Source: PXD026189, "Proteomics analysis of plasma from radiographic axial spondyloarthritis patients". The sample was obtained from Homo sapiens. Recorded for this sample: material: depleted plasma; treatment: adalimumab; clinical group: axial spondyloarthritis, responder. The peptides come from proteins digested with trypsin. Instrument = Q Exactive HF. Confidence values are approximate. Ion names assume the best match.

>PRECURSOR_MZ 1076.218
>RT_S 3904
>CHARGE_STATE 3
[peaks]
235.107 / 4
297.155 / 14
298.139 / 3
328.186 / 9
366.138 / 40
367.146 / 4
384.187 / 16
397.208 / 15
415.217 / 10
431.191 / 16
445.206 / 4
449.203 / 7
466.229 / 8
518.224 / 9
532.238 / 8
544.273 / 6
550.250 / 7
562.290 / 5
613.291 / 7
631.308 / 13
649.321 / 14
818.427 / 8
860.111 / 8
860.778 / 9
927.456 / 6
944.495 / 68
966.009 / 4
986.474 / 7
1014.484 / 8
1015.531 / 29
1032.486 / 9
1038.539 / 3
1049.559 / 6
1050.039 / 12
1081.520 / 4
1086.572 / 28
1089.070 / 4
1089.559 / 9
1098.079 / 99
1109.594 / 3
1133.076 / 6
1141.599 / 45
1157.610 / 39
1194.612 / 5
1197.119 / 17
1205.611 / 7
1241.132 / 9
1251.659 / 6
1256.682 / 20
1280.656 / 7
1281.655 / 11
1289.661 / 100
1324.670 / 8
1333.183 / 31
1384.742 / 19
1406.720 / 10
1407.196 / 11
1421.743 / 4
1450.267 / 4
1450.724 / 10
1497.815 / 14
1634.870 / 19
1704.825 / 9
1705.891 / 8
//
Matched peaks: 944.50 is y8, 1015.53 is y9, 1086.57 is y10, 1157.61 is y11, 1256.68 is y12, 1384.74 is y13, 1497.82 is y14, 1634.87 is y15, 1705.89 is y16, 1049.56 is y20(2+), 1098.08 is y21(2+), 1141.60 is y22(2+), 1205.61 is y23(2+), 1241.13 is y24(2+), 1289.66 is y25(2+), 1333.18 is y26(2+), 1406.72 is y27(2+), 328.19 is b3, 415.22 is b4, 562.29 is b5, 649.32 is b6, 1032.49 is b10, 1089.07 is y21-H2O(2+), 1089.56 is y21-NH3(2+), 1197.12 is y23-NH3(2+), 1280.66 is y25-H2O(2+), 1324.67 is y26-NH3(2+), 397.21 is b4-H2O, 544.27 is b5-H2O, 631.31 is b6-H2O, 927.46 is b9-H2O, 1014.48 is b10-H2O, 1133.08 is b23-H2O(2+), 235.11 is SF internal, 297.16 is PAQ internal, 384.19 is SPAQ internal
Putative peptide: VDLSFSPAQSPPASHAHLQVAAAPQSLC[Carbamidomethyl]ALR (firm, 99%)
Elemental formula: C141H224N42O43S | Monoisotopic mass: 3225.6353 Da | Matched intensity: 76% | Cleavages seen: 18 of 30 | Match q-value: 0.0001 | Source protein: Pregnancy zone protein (PZP, P20742) | Location: 564-594 | Protein's organism: Homo sapiens